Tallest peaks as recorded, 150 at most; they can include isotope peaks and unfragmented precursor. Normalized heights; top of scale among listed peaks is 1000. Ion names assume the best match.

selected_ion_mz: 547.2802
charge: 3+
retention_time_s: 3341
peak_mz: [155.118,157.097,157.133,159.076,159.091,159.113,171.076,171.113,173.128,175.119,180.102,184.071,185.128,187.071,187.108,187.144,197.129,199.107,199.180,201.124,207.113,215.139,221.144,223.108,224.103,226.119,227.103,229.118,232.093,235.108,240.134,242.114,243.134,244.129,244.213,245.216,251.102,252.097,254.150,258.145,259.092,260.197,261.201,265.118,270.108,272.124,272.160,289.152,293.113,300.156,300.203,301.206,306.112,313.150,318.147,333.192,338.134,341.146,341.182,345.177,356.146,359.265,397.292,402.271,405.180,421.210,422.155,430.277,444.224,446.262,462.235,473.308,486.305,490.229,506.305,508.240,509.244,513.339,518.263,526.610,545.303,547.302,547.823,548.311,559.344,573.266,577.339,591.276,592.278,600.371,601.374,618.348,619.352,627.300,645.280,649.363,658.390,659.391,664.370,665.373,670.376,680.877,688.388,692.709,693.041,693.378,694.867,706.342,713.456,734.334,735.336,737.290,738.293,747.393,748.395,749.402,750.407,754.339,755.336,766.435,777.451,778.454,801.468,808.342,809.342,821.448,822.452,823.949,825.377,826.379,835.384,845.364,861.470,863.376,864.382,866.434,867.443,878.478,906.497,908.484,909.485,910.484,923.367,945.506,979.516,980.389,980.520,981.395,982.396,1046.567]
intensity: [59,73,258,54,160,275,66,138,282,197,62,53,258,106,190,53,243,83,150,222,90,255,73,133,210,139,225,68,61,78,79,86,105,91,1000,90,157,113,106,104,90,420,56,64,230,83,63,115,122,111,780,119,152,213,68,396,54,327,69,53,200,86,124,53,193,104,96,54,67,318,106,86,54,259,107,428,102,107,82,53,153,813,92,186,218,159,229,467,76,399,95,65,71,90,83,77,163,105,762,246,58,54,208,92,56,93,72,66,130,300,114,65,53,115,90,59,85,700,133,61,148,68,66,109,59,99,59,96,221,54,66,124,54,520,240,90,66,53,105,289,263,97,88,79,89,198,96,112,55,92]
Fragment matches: y2 (260.197); y3 (359.265); y4 (506.305); y5 (577.339); y6 (664.370); y7 (777.451); y8 (906.497); b2 (258.145); b3 (421.210); b4 (508.240); b6 (734.334); b7 (863.376); y5-CH4SO (513.339); y6-CH4SO (600.371); y7-CH4SO (713.456); b2-H2O (240.134); b4-H2O (490.229); b7-H2O (845.364); a6 (706.342); a7 (835.384); ISA-H2O internal (254.150); ISA internal (272.160); SAM[Oxidation] internal (306.112); AM[Oxidation]V internal (318.147); PEE-H2O internal (338.134); PEE internal (356.146); SAM[Oxidation]V internal (405.180); PEEISA internal (627.300); y2 M+1 (261.201); b4 M+1 (509.244); y6-CH4SO M+1 (601.374); y6 M+1 (665.373); b6 M+1 (735.336); y7 M+1 (778.454); b7 M+1 (864.382)
Proposed peptide: KEYSPEEISAM[Oxidation]VIK - 99%
Molecular formula: C72H118N16O25S | Precursor mass error: +0.8 ppm | Matched intensity: 27% | From protein: Endoplasmic reticulum chaperone BIP (EHI_199590, C4M770) | Species: Entamoeba histolytica | Observed mass: 1638.819 Da

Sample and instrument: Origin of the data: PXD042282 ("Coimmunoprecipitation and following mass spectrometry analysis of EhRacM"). The sample is from Entamoeba histolytica HM-1:IMSS. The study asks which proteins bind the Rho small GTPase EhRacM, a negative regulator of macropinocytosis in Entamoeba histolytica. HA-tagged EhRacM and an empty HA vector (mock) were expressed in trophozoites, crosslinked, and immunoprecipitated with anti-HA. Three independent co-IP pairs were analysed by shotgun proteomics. Conditions of this sample: strain: HM-1:IMSS; material: trophozoites; genotype: HA-EhRacM overexpression; treatment: DSP crosslinking; medium: BIS medium; extract: anti-HA co-immunoprecipitation eluate. Proteolytic enzyme: trypsin. Run on Orbitrap Fusion Lumos.